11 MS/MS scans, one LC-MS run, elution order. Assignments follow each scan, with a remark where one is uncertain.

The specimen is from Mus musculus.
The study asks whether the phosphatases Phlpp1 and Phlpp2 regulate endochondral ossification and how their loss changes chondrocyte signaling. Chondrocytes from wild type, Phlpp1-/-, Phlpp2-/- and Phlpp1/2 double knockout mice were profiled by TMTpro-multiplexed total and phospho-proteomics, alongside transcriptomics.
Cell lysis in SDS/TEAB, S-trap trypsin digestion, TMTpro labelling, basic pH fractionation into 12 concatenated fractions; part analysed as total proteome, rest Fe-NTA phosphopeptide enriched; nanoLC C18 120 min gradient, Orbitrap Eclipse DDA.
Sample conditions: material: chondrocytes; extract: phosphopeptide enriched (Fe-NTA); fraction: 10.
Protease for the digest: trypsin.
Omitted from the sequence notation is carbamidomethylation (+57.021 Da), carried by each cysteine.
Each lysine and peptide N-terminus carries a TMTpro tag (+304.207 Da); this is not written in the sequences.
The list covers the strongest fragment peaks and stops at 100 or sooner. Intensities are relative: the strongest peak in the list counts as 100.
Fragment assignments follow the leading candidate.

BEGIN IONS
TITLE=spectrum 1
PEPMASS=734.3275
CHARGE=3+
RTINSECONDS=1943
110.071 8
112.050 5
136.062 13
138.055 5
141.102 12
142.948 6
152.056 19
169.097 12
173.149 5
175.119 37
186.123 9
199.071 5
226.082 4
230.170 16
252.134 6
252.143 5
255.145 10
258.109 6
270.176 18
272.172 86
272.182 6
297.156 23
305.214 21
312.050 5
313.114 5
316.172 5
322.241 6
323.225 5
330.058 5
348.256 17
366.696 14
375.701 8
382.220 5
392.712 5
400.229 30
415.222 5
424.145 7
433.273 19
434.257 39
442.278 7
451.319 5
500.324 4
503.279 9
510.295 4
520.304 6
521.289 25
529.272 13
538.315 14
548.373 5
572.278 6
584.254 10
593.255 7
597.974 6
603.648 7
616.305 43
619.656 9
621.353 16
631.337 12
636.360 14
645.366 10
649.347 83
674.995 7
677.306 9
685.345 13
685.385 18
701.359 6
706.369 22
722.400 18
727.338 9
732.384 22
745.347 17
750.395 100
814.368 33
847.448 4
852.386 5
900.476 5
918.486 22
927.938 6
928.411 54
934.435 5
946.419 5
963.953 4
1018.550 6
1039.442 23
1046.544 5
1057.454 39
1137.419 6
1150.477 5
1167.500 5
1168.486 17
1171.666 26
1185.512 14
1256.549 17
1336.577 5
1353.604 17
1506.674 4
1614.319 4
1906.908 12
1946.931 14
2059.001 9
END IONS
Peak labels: 141.102 [PA-CO internal] | 169.097 [PA internal] | 175.119 [y1] | 255.145 [y2-NH3] | 258.109 [QE internal] | 272.172 [y2] | 297.156 [PAQ internal] | 305.214 [whole tag] | 382.220 [y3-H2O] | 400.229 [y3] | 434.257 [b1] | 503.279 [b2-H2O] | 521.289 [b2] | 529.272 [y4] | 593.255 [y10-H3PO4++] | 616.305 [y5] | 621.353 [a3] | 631.337 [b3-H2O] | 649.347 [b3] | 677.306 [y12-H3PO4++] | 722.400 [a4] | 727.338 [y6-H2O] | 732.384 [b4-H2O] | 745.347 [y6] | 750.395 [b4] | 814.368 [y7-H3PO4] | 847.448 [b5] | 900.476 [b6-H2O] | 918.486 [b6] | 928.411 [y8-H3PO4] | 1018.550 [a7] | 1046.544 [b7] | 1057.454 [y9-H3PO4] | 1137.419 [y9-H2O] | 1185.512 [y10-H3PO4] | 1256.549 [y11-H3PO4] | 1353.604 [y12-H3PO4]
Assignment: ESQTPAQENS(ph)ESEQPR
Confidence: near certain
Elemental formula: C79[13C]7H139N24[15N]2O39P
Bonds covered: 13 of 15
Residues the ladder does not order: E8-S10

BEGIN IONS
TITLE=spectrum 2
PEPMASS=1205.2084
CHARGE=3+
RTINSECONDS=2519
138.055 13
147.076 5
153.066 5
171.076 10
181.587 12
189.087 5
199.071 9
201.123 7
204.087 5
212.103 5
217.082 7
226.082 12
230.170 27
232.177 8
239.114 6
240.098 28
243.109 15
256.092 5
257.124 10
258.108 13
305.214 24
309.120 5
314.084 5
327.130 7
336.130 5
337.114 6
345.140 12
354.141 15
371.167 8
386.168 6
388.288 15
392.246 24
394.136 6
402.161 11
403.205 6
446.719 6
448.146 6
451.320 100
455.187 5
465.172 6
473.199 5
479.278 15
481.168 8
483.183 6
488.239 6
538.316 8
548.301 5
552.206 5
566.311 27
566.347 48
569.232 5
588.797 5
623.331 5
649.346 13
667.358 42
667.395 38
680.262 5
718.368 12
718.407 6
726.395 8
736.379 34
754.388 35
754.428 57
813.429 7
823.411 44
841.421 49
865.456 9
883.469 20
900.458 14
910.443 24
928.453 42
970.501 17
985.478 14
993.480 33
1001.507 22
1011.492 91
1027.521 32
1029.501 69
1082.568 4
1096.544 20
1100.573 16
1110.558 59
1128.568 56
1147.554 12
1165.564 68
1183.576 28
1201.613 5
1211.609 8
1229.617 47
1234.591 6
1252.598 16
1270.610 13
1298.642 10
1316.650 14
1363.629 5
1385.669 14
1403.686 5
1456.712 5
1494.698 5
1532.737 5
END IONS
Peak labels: 171.076 [ST-H2O internal] | 189.087 [ST internal] | 199.071 [SE-H2O internal] | 201.123 [TV internal] | 217.082 [SE internal] | 240.098 [EQ-H2O internal] | 243.109 [QN internal] | 257.124 [QQ internal] | 258.108 [EQ internal] | 305.214 [whole tag] | 327.130 [SEQ-H2O internal] | 345.140 [SEQ internal] | 371.167 [QQN internal] | 386.168 [EQQ internal] | 392.246 [b1] | 402.161 [GSEQ internal] | 451.320 [y1] | 473.199 [SEQQ internal] | 479.278 [b2] | 538.316 [a3] | 548.301 [b3-H2O] | 566.311 [b3] | 566.347 [y2] | 649.346 [b4-H2O] | 667.358 [b4] | 667.395 [y3] | 726.395 [a5] | 736.379 [b5-H2O] | 754.388 [b5] | 754.428 [y4] | 813.429 [a6] | 823.411 [b6-H2O] | 841.421 [b6] | 865.456 [y5-H2O] | 883.469 [y5] | 900.458 [a7] | 910.443 [b7-H2O] | 928.453 [b7] | 970.501 [y6] | 1001.507 [a8] | 1011.492 [b8-H2O] | 1027.521 [y7] | 1029.501 [b8] | 1096.544 [y8-H3PO4] | 1100.573 [a9] | 1110.558 [b9-H2O] | 1128.568 [b9] | 1183.576 [y9-H3PO4] | 1211.609 [b10-H2O] | 1229.617 [b10] | 1270.610 [y10-H3PO4] | 1298.642 [b11-H2O] | 1316.650 [b11] | 1385.669 [b12-H2O] | 1403.686 [b12] | 1456.712 [b13-H2O]
Assignment: SSSTSSSTVTSSAGSEQQNQSSS(ph)GSESTDK
Confidence: very likely
Alternatives: SSSTSSSTVTSSAGSEQQNQSS(ph)SGSESTDK (long shot)
Same sequence; the site is what is uncertain.
Elemental formula: C125[13C]14H232N37[15N]4O68P
Bonds covered: 19 of 29
Residues the ladder does not order: A13-S23

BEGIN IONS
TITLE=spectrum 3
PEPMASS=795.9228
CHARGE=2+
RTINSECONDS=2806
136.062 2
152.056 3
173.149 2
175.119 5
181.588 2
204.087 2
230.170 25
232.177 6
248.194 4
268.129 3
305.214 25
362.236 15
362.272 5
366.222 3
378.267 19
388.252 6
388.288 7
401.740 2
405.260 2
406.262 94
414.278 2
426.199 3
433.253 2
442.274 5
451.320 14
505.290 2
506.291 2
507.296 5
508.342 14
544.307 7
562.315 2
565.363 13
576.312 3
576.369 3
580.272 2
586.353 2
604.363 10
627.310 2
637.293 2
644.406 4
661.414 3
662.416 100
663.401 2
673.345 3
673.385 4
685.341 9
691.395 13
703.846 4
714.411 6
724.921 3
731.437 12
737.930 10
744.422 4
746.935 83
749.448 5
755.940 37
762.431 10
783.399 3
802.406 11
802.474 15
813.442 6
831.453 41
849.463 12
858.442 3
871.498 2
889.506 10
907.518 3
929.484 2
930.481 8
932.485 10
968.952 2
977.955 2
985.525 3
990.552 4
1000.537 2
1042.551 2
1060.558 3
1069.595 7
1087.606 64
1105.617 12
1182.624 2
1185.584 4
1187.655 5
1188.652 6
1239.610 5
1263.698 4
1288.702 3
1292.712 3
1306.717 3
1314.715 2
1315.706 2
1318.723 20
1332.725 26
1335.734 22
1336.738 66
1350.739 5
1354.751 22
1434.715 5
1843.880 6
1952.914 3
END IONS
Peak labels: 305.214 [whole tag] | 366.222 [y5-H3PO4++] | 378.267 [a1] | 401.740 [y6-H3PO4++] | 406.262 [b1] | 451.320 [y1] | 508.342 [y2] | 544.307 [y9-H3PO4++] | 565.363 [y3] | 576.369 [a3] | 586.353 [b3-H2O] | 604.363 [b3] | 644.406 [y4-H2O] | 662.416 [y4] | 663.401 [a4] | 673.385 [b4-H2O] | 691.395 [b4] | 731.437 [y5-H3PO4] | 744.422 [b5-H2O] | 746.935 [precursor-H3PO4++] | 762.431 [b5] | 802.474 [y6-H3PO4] | 831.453 [b6-H3PO4] | 889.506 [y7-H3PO4] | 985.525 [b8-H3PO4] | 990.552 [y8-H3PO4] | 1042.551 [b9-H3PO4] | 1087.606 [y9-H3PO4] | 1185.584 [y9]
Assignment: TPTSAS(ph)PGGK
Confidence: near certain
Elemental formula: C53[13C]14H114N13[15N]4O24P
Bonds covered: 8 of 9
Residues the ladder does not order: P2-T3

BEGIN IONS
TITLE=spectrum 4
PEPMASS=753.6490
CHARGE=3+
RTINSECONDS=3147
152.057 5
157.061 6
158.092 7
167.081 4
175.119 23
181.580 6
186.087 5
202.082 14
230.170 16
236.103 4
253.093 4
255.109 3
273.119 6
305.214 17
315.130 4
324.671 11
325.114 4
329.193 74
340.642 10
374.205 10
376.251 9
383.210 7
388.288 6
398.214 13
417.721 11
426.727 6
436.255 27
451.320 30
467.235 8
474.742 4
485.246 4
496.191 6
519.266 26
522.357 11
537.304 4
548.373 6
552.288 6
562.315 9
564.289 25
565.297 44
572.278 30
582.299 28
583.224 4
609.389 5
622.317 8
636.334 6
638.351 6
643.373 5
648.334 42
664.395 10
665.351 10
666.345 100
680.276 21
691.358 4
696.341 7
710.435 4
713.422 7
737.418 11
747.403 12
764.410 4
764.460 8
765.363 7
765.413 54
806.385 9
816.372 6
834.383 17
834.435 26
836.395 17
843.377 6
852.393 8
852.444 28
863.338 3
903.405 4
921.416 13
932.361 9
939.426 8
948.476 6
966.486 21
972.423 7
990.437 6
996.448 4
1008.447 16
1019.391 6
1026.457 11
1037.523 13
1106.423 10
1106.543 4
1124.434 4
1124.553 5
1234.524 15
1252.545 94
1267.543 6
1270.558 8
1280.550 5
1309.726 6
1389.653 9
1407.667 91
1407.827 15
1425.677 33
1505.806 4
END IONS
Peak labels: 158.092 [y1-NH3] | 175.119 [y1] | 186.087 [NA internal] | 202.082 [SN internal] | 255.109 [SNA-H2O internal] | 273.119 [SNA internal] | 305.214 [whole tag] | 329.193 [y3] | 340.642 [y6++] | 398.214 [y4-H3PO4] | 436.255 [b1] | 485.246 [y5-H3PO4] | 496.191 [y4] | 537.304 [a2] | 565.297 [b2] | 582.299 [y6-H3PO4] | 583.224 [y5] | 638.351 [a3] | 648.334 [b3-H2O] | 666.345 [b3] | 680.276 [y6] | 696.341 [y7-H3PO4] | 737.418 [a4] | 747.403 [b4-H2O] | 765.413 [b4] | 834.435 [b5-H2O] | 852.444 [b5] | 863.338 [y8-H3PO4] | 948.476 [b6-H2O] | 966.486 [b6] | 1037.523 [b7] | 1106.543 [b8-H2O] | 1124.434 [y11-H3PO4] | 1124.553 [b8]
Assignment: METVSNASSSS(ph)NPSS(ph)PGR
Confidence: likely
Alternatives: METVSNASSS(ph)SNPSS(ph)PGR (long shot); METVSNASS(ph)SSNPSS(ph)PGR (long shot)
Same sequence; the site is what is uncertain.

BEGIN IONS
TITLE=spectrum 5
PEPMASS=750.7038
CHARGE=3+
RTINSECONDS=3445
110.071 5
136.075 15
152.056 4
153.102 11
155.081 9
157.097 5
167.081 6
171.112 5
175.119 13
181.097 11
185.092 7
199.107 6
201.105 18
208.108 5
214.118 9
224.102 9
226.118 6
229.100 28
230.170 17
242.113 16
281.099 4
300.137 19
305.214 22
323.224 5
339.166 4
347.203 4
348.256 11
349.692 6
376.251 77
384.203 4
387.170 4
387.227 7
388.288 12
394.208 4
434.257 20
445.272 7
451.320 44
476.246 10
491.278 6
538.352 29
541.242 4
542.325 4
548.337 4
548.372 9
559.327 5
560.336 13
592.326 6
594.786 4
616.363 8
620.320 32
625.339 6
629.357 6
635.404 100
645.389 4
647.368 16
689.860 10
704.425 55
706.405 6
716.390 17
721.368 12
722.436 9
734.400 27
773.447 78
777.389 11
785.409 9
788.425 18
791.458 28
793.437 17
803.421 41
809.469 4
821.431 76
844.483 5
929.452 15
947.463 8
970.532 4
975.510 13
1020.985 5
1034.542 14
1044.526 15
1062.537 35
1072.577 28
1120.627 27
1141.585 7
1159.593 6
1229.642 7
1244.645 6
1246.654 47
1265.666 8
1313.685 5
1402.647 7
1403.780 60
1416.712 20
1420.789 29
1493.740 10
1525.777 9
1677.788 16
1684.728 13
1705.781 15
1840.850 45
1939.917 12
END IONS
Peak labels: 224.102 [SPG-H2O internal] | 242.113 [SPG internal] | 300.137 [PMA internal] | 305.214 [whole tag] | 339.166 [PGSP internal] | 348.256 [a1] | 376.251 [b1] | 387.170 [SPMA internal] | 451.320 [y1] | 538.352 [y2] | 541.242 [PGSPMA internal] | 542.325 [b3-H2O] | 560.336 [b3] | 594.786 [y8++] | 629.357 [b4-H2O] | 635.404 [y3] | 647.368 [b4] | 704.425 [y4-H2O] | 706.405 [a5] | 716.390 [b5-H2O] | 722.436 [y4] | 734.400 [b5] | 791.458 [y5-H3PO4] | 793.437 [a6] | 803.421 [b6-H2O] | 821.431 [b6] | 975.510 [b8] | 1034.542 [a9] | 1044.526 [b9-H2O] | 1062.537 [b9] | 1141.585 [b10-H2O] | 1159.593 [b10]
Assignment: APSSSSPGSPMAS(ph)SPSK
Confidence: likely
Alternatives: APSSSSPGSPMASS(ph)PSK (long shot)
Same sequence; the site is what is uncertain.

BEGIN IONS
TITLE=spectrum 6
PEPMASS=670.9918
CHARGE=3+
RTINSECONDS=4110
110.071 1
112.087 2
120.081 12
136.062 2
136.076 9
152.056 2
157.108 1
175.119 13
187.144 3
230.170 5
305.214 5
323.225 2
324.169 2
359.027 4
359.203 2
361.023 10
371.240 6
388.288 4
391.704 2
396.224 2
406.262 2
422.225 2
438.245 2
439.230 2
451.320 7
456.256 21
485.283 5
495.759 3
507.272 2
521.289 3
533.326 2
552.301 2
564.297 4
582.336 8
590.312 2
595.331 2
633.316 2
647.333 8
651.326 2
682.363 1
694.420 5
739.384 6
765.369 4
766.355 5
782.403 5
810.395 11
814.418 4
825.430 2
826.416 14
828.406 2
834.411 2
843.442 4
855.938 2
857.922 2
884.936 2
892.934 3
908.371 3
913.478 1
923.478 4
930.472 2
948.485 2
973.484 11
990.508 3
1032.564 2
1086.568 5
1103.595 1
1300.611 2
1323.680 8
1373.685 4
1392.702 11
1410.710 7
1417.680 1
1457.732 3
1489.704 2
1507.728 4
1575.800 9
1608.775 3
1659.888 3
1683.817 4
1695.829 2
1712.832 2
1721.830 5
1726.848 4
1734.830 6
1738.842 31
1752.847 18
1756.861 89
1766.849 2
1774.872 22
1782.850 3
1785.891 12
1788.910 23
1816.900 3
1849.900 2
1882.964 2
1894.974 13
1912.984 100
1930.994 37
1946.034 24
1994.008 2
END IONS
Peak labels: 112.087 [immonium R-NH3] | 120.081 [immonium F] | 136.076 [immonium Y] | 157.108 [y1-H2O] | 175.119 [y1] | 305.214 [whole tag] | 359.203 [y3] | 406.262 [b1] | 422.225 [y8++] | 438.245 [y4-H2O] | 439.230 [y4-NH3] | 456.256 [y4] | 495.759 [y9++] | 521.289 [b2] | 552.301 [y10++] | 590.312 [b3-H3PO4] | 595.331 [y5-NH3] | 647.333 [b4-H3PO4] | 682.363 [y6-NH3] | 739.384 [y7-NH3] | 810.395 [b5-H3PO4] | 825.430 [y8-H2O] | 826.416 [y8-NH3] | 843.442 [y8] | 908.371 [b5] | 923.478 [b6-H3PO4] | 973.484 [y9-NH3] | 990.508 [y9] | 1086.568 [y10-NH3] | 1103.595 [y10] | 1323.680 [y12] | 1392.702 [y13-H3PO4] | 1457.732 [b11-H3PO4] | 1507.728 [y14-H3PO4]
Assignment: TDS(ph)GYLFSGSRPPSR
Confidence: near certain
Elemental formula: C78[13C]7H133N22[15N]2O30P
Bonds covered: 9 of 14
Residues the ladder does not order: G4-Y5, S8-R11, P13-S14

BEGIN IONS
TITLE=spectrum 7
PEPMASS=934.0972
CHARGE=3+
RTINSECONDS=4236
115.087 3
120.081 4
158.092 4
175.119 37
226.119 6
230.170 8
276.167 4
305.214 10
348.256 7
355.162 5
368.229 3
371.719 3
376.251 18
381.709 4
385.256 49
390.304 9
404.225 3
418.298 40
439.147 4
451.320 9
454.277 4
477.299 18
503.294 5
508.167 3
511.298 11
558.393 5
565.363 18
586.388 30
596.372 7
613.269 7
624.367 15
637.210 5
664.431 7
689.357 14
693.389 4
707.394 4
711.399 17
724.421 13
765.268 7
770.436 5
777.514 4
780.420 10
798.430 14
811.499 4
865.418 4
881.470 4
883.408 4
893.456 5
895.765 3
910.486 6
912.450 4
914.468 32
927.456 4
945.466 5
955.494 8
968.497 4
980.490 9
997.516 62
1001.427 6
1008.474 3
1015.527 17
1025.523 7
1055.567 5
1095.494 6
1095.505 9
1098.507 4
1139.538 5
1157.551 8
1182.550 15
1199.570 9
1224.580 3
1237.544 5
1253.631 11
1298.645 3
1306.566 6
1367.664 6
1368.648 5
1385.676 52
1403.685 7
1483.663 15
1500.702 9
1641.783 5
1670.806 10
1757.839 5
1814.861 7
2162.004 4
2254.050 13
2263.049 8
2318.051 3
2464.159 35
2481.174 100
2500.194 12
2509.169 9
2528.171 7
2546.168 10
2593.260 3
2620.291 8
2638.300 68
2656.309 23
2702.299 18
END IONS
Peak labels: 120.081 [immonium F] | 158.092 [y1-NH3] | 175.119 [y1] | 305.214 [whole tag] | 348.256 [a1] | 368.229 [y3-NH3] | 376.251 [b1] | 385.256 [y3] | 454.277 [y4-H3PO4] | 477.299 [b2] | 511.298 [y5-H3PO4] | 596.372 [a3] | 624.367 [b3] | 693.389 [b4-H2O] | 711.399 [b4] | 724.421 [y7-H3PO4] | 770.436 [a5] | 780.420 [b5-H2O] | 798.430 [b5] | 881.470 [b6-CH4SO] | 910.486 [y9-H3PO4] | 927.456 [b6-H2O] | 945.466 [b6] | 968.497 [b7-CH4SO] | 997.516 [y10-H3PO4] | 1025.523 [b8-CH4SO] | 1095.494 [y10] | 1199.570 [y12-H3PO4] | 1253.631 [b10-CH4SO] | 1298.645 [y13-H3PO4] | 1385.676 [y14-H3PO4] | 1483.663 [y14] | 1500.702 [y15-H3PO4] | 1641.783 [b14-CH4SO] | 1670.806 [y17-H3PO4] | 1757.839 [y18-H3PO4] | 2318.051 [b21-H3PO4] | 2528.171 [b23-H3PO4]
Assignment: ATFSSM(ox)SGLDSVSDSGEGRGS(ph)PLR
Confidence: near certain
Elemental formula: C105[13C]7H184N31[15N]2O46PS
Bonds covered: 10 of 23
Residues the ladder does not order: S7-D10, S11-D14, S15-S21, P22-L23

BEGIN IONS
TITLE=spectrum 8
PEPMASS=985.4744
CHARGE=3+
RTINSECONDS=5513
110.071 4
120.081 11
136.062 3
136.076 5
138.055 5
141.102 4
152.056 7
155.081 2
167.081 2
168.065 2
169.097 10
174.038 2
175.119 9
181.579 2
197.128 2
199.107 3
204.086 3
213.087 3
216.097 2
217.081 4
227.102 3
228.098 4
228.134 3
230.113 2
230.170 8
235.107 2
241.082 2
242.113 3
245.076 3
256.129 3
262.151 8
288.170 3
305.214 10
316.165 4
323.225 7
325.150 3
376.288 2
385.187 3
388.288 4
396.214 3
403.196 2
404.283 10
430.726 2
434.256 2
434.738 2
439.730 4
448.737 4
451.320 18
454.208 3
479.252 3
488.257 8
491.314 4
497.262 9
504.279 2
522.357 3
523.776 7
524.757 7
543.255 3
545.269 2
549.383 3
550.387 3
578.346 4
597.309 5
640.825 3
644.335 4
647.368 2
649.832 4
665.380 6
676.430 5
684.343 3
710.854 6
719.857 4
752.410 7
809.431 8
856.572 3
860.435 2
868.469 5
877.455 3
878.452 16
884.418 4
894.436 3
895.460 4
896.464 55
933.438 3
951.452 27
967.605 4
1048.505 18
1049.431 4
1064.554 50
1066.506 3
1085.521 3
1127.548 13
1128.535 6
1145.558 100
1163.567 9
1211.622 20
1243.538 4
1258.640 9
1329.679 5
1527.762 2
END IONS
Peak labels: 120.081 [immonium F] | 136.076 [immonium Y] | 141.102 [PA-CO internal] | 155.081 [PG internal] | 169.097 [PA internal] | 175.119 [y1] | 217.081 [ES internal] | 230.113 [SAA internal] | 235.107 [FS internal] | 242.113 [GSP internal] | 256.129 [SPA internal] | 262.151 [y2] | 305.214 [whole tag] | 316.165 [PAF internal] | 376.288 [a1] | 403.196 [SPAF internal] | 404.283 [b1] | 491.314 [b2] | 504.279 [y4] | 524.757 [y10-H3PO4++] | 578.346 [b3] | 644.335 [y6-H3PO4] | 647.368 [b4-H2O] | 665.380 [b4] | 752.410 [b5] | 809.431 [b6] | 868.469 [a7] | 878.452 [b7-H2O] | 894.436 [y8-H3PO4] | 896.464 [b7] | 951.452 [y9-H3PO4] | 1048.505 [y10-H3PO4] | 1049.431 [y9] | 1064.554 [b9] | 1145.558 [y11-H3PO4] | 1211.622 [b10] | 1243.538 [y11] | 1258.640 [y12-H3PO4] | 1329.679 [y13-H3PO4] | 1527.762 [b14]
Assignment: VSSSSGSPAFSSAAALPPGSYAS(ph)LESR
Confidence: likely
Alternatives: VSSSSGSPAFSSAAALPPGS(ph)YASLESR (long shot)
Same sequence; the site is what is uncertain.

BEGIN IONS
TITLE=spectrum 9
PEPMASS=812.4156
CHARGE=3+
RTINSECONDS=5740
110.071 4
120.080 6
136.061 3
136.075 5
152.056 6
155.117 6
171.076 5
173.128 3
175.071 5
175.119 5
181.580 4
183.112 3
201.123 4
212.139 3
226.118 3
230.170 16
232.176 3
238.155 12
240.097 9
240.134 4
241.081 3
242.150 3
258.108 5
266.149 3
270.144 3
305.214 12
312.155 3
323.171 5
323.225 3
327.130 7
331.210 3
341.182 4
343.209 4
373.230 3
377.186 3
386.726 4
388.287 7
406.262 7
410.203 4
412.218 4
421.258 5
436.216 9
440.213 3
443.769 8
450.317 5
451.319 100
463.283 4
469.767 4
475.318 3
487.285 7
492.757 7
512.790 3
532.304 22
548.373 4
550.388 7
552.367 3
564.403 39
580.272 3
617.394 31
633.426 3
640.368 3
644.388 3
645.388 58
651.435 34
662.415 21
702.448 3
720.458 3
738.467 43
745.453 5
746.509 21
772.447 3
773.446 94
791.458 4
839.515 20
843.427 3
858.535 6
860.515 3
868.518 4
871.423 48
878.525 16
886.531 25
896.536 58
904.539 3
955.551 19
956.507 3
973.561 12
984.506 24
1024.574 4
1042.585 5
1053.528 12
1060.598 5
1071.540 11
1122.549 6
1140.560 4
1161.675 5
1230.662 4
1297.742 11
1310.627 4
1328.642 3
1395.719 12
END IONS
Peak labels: 173.128 [LS-CO internal] | 175.071 [SS internal] | 183.112 [LS-H2O internal] | 201.123 [LS internal] | 242.150 [LQ internal] | 305.214 [whole tag] | 406.262 [b1] | 451.319 [y1] | 463.283 [b2] | 532.304 [b3-H3PO4] | 564.403 [y2] | 633.426 [y3-H2O] | 645.388 [b4-H3PO4] | 651.435 [y3] | 720.458 [y4-H2O] | 738.467 [y4] | 773.446 [b5-H3PO4] | 839.515 [y5] | 843.427 [a5] | 871.423 [b5] | 878.525 [y6-H2O] | 886.531 [b6-H3PO4] | 896.536 [y6] | 956.507 [a6] | 973.561 [b7-H3PO4] | 984.506 [b6] | 1053.528 [b7-H2O] | 1060.598 [b8-H3PO4] | 1071.540 [b7] | 1140.560 [b8-H2O] | 1328.642 [b10-H3PO4]
Assignment: TGS(ph)LQLSSTS(ph)IGTSSLK
Confidence: likely
Alternatives: TGS(ph)LQLSST(ph)SIGTSSLK (long shot)
Same sequence; the site is what is uncertain.

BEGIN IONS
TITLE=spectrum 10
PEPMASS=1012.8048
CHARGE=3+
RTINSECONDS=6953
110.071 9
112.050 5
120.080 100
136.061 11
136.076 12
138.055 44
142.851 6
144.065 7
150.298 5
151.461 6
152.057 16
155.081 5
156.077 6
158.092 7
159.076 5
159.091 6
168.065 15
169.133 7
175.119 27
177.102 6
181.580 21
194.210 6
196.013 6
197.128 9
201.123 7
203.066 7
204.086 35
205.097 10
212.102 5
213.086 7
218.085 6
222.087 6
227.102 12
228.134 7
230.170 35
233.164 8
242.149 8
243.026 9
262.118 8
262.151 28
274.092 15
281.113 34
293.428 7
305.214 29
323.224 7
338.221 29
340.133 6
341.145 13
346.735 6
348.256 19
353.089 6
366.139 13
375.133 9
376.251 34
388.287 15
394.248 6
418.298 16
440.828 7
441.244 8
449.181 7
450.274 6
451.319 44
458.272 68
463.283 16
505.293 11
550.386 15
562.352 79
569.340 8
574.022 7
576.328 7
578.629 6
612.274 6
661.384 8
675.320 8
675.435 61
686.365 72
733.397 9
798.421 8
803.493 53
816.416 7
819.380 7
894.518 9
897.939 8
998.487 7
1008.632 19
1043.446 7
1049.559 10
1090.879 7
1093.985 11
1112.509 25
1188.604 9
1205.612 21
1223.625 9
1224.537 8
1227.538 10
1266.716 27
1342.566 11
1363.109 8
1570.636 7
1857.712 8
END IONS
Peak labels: 120.080 [immonium F] | 158.092 [y1-NH3] | 169.133 [PV-CO internal] | 175.119 [y1] | 197.128 [PV internal] | 201.123 [SI internal] | 203.066 [DS internal] | 242.149 [LQ internal] | 262.151 [y2] | 305.214 [whole tag] | 348.256 [a1] | 375.133 [QMD internal] | 376.251 [b1] | 441.244 [y4-NH3] | 458.272 [y4] | 463.283 [b2] | 562.352 [b3] | 675.435 [b4] | 686.365 [y6] | 803.493 [b5] | 1049.559 [b7] | 1112.509 [y10-H3PO4] | 1205.612 [b9-H2O] | 1223.625 [b9] | 1227.538 [y11-H3PO4] | 1342.566 [y12-H3PO4]
Assignment: ASVLQMDSSIFLDDDS(ph)NQPMPVSR
Confidence: near certain
Elemental formula: C119[13C]7H204N31[15N]2O47PS2
Bonds covered: 11 of 23
Residues the ladder does not order: M6-D7, I10-Q18, P19-M20, P21-V22

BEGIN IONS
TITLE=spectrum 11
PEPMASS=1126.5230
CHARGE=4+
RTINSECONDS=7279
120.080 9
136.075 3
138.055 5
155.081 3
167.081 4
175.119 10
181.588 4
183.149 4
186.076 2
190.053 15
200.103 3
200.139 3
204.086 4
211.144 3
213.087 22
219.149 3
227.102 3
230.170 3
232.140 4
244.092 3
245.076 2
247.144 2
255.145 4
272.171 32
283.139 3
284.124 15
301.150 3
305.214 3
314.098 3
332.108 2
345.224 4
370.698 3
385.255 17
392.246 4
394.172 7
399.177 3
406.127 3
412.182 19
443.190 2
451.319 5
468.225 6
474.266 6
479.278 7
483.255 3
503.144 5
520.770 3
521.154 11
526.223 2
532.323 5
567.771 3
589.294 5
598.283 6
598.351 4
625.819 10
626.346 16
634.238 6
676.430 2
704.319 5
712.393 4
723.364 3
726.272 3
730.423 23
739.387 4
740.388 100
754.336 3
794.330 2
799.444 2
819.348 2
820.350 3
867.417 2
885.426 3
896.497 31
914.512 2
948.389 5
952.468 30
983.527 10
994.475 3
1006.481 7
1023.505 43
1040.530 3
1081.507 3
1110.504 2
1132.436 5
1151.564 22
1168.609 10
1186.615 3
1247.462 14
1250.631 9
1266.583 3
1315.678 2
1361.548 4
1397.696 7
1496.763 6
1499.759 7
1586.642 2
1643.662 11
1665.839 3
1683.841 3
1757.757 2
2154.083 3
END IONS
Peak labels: 120.080 [immonium F] | 175.119 [y1] | 183.149 [PI-CO internal] | 200.103 [AQ internal] | 211.144 [PI internal] | 213.087 [PD internal] | 219.149 [VF-CO internal] | 244.092 [QD internal] | 247.144 [VF internal] | 255.145 [y2-NH3] | 272.171 [y2] | 284.124 [PDA internal] | 305.214 [whole tag] | 385.255 [y3] | 392.246 [b1] | 412.182 [PDAQ internal] | 479.278 [b2] | 483.255 [PIGSQ internal] | 532.323 [y4] | 598.283 [PIGSQD internal] | 598.351 [a3] | 626.346 [b3] | 712.393 [a4] | 723.364 [b4-NH3] | 730.423 [y6] | 740.388 [b4] | 799.444 [y7-H3PO4] | 896.497 [y8-H3PO4] | 952.468 [b6] | 983.527 [y9-H3PO4] | 994.475 [y8] | 1006.481 [b7-NH3] | 1023.505 [b7] | 1081.507 [y9] | 1151.564 [b8] | 1168.609 [y11-H3PO4] | 1250.631 [b9] | 1266.583 [y11] | 1315.678 [y12-H3PO4] | 1397.696 [b10] | 1496.763 [b11] | 1499.759 [y14-H3PO4] | 1683.841 [y16-H3PO4]
Assignment: SSFNPDAQVFVPIGSQDSSLSSS(ph)PSPSFGQSPS(ph)PTFIPR
Confidence: toss-up
Alternatives: SSFNPDAQVFVPIGSQDSSLS(ph)SSPSPSFGQSPS(ph)PTFIPR (long shot); SSFNPDAQVFVPIGSQDS(ph)SLSSSPSPSFGQSPS(ph)PTFIPR (long shot); SSFNPDAQVFVPIGSQDSS(ph)LSSSPSPSFGQSPS(ph)PTFIPR (long shot)
Same sequence; the site is what is uncertain.